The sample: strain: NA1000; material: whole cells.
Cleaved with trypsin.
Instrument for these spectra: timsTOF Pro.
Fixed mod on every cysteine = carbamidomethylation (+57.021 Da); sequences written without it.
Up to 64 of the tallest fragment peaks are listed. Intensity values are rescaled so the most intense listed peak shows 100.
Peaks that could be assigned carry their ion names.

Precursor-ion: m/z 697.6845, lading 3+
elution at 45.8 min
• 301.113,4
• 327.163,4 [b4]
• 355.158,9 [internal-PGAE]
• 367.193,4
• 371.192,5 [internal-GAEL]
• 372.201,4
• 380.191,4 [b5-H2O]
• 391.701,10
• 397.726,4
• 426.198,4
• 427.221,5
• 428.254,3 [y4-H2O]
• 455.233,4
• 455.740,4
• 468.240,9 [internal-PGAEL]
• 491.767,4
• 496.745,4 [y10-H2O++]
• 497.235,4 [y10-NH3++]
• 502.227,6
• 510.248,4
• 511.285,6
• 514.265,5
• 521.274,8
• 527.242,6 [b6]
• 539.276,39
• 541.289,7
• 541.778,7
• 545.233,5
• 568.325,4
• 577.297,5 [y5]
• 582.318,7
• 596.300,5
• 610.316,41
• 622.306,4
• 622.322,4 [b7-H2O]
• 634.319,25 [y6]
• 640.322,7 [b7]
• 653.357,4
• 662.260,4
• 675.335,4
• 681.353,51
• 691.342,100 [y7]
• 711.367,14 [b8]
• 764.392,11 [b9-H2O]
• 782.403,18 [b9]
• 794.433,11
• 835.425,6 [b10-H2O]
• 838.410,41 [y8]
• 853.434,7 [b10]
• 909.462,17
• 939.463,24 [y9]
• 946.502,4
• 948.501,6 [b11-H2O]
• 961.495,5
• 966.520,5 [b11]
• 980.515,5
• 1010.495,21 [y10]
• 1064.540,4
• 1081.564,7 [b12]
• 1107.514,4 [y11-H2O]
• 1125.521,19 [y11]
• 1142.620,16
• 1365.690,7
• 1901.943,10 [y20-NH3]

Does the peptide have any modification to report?
No, none.

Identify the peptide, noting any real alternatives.
- TAPGAELAAAIDATFGGMDALK - near certain